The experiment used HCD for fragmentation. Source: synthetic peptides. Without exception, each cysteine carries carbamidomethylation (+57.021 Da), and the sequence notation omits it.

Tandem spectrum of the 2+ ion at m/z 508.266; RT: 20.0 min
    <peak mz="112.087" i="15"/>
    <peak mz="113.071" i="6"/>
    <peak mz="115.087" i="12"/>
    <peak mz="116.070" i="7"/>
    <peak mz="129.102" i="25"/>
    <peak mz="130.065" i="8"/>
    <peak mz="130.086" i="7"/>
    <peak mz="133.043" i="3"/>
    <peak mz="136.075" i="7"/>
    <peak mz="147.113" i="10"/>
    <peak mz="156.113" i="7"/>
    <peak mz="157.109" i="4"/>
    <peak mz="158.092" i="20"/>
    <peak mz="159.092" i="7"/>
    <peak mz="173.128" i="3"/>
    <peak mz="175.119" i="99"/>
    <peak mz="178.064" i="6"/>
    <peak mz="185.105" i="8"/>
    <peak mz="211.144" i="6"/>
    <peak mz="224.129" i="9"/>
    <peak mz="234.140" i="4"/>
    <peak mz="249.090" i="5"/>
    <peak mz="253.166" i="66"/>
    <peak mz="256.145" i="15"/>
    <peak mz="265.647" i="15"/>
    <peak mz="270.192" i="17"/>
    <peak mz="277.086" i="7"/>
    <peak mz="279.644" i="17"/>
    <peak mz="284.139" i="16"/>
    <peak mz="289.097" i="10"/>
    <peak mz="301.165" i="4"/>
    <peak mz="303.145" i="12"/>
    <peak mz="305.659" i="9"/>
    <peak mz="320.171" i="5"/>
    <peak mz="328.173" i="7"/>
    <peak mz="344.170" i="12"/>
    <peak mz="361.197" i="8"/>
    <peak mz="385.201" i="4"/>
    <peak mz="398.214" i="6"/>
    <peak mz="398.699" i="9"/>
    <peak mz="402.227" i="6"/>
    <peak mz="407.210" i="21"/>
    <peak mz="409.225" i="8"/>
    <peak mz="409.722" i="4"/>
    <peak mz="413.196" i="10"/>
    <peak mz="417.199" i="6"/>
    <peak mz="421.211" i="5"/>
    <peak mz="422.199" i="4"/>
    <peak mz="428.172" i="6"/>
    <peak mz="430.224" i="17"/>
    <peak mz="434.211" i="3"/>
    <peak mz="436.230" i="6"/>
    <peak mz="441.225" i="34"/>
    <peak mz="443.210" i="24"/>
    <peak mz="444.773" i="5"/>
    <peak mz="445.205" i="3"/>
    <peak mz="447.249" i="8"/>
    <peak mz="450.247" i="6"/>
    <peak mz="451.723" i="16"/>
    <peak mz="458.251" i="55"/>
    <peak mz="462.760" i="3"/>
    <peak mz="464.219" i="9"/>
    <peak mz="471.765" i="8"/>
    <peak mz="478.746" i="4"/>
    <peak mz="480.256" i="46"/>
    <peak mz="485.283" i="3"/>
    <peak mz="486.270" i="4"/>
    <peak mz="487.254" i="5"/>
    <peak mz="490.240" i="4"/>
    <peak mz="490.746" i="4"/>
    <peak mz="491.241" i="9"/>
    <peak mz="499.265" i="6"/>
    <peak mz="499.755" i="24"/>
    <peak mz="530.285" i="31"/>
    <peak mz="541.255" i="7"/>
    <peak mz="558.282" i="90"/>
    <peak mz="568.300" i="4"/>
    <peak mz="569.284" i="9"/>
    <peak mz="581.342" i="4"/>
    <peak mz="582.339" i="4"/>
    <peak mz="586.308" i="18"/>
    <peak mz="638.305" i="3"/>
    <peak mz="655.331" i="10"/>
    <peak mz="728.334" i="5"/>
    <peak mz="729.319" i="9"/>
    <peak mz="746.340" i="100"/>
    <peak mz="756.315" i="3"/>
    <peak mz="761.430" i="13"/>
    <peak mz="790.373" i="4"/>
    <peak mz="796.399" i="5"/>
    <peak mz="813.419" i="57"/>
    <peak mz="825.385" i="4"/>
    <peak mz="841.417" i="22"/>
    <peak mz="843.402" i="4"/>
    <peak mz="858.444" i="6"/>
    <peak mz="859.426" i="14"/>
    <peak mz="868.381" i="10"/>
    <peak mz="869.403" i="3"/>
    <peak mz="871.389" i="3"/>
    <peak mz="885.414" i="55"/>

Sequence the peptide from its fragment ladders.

The neutral mass of the precursor (m/z 508.266, 2+) is 1014.517 Da.

The y series is read from the C-terminus and starts from water plus a proton (19.018):
y1 175.119: +156.101 = R
y2 361.197: +186.078 = W
y3 458.251: +97.054 = P
y4 586.308: +128.057 = Q
y5 746.340: +160.032 = C(+57.02)
Whole peptide (MH+) minus the last y ion: 269.18 = possibly L/I + R

Take a proton (1.007) as the start and read the b series from the N-terminus:
b2 270.192: +269.185 = possibly L/I + R
b3 430.224: +160.032 = C(+57.02)
b4 558.282: +128.058 = Q
b5 655.331: +97.049 = P
b6 841.417: +186.086 = W
From the last b ion to the whole peptide (MH+ - H2O): 156.10 = R

Result: (269.185 Da)CQPWR, incomplete where a mass is shown.

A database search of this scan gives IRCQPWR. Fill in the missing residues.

- IR: calculated 269.185, observed 269.185
The whole peptide comes to 1014.518 Da, against 1014.517 measured.

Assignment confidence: 99%
Ions assigned: 112.087 = immonium R-NH3; 133.043 = immonium C(cam); 157.109 = y1-H2O; 158.092 = y1-NH3; 159.092 = immonium W; 175.119 = y1; 253.166 = b2-NH3; 256.145 = internal PW-CO; 270.192 = b2; 279.644 = b4 2+; 284.139 = internal PW; 289.097 = internal CQ; 328.173 = b5 2+; 344.170 = y2-NH3; 361.197 = y2; 402.227 = a3; 413.196 = b3-NH3; 421.211 = b6 2+; 430.224 = b3; 441.225 = y3-NH3; 443.210 = y6-NH3 2+; 451.723 = y6 2+; 458.251 = y3; 499.265 = p-H2O 2+; 499.755 = p-NH3 2+; 530.285 = a4; 541.255 = b4-NH3; 558.282 = b4; 568.300 = y4-H2O; 569.284 = y4-NH3; 586.308 = y4; 638.305 = b5-NH3; 655.331 = b5; 729.319 = y5-NH3; 746.340 = y5; 813.419 = a6; 841.417 = b6; 885.414 = y6-NH3